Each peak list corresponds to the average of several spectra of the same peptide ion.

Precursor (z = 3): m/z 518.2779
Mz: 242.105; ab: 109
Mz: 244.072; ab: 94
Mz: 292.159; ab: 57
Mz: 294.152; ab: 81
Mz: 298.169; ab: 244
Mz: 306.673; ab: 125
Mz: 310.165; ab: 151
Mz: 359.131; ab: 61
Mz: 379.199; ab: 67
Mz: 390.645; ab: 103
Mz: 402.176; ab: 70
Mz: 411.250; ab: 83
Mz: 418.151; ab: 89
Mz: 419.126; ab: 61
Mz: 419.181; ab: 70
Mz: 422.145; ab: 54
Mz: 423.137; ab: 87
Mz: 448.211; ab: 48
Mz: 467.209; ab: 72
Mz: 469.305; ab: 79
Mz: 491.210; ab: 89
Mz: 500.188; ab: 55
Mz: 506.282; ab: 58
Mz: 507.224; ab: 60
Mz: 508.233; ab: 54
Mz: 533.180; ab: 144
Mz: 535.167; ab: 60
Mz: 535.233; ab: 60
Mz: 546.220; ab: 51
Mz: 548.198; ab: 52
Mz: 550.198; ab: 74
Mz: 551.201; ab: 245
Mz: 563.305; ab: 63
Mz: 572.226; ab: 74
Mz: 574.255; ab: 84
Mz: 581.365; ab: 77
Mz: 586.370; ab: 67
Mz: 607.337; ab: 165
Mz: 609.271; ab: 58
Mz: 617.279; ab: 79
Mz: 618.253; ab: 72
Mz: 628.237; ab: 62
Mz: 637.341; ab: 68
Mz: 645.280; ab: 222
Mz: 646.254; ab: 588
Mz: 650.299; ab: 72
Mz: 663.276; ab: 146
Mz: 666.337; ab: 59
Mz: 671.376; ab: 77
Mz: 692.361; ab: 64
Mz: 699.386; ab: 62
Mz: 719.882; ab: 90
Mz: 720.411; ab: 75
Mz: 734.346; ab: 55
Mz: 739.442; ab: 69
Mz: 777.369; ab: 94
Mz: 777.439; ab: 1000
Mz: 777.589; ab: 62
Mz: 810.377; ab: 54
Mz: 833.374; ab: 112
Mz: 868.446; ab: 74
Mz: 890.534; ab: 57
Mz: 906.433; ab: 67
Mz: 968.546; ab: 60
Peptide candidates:
1. QC[Carbamidomethyl]FNLLGITPVYK [confident]
Mods: carbamidomethylation on C2
Formula: C72H113N17O19S
Residues whose order the peaks leave open: Q1-N4, P10-V11, Y12-K13
Annotated peaks: 292.159 y_2-H2O, 298.169 internal-TPV, 310.165 y_2, 411.250 internal-ITPV, 418.151 b_3-H2O, 419.126 b_3-NH3, 422.145 internal-C[Carbamidomethyl]FN, 506.282 y_4, 533.180 b_4-NH3, 550.198 b_4, 607.337 y_5, 645.280 b_5-H2O, 646.254 b_5-NH3, 663.276 b_5, 720.411 y_6, 777.439 y_7, 833.374 b_7, 890.534 y_8

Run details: The sample was obtained from Zea mays. The fragmentation method was CID.